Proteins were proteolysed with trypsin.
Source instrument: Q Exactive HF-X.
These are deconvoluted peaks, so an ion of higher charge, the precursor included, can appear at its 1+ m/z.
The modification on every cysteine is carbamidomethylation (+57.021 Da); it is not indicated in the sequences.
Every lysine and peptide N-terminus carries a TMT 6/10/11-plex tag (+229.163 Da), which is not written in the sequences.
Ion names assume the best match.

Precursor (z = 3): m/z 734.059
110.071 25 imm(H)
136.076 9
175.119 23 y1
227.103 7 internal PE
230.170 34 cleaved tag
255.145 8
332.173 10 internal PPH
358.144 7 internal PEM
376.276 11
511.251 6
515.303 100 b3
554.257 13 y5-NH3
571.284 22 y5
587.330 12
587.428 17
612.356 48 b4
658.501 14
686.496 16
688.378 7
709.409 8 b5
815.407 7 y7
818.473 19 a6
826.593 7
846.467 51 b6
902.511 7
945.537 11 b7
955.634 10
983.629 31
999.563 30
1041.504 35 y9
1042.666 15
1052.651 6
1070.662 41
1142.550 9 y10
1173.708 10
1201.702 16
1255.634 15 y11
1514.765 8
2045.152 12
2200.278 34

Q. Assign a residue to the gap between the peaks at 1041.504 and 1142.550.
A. Difference 101.046, in line with threonine (T) (residue mass 101.048).

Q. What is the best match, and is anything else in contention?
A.
1. GIDPPHVLTPEMIPPSDR - near certain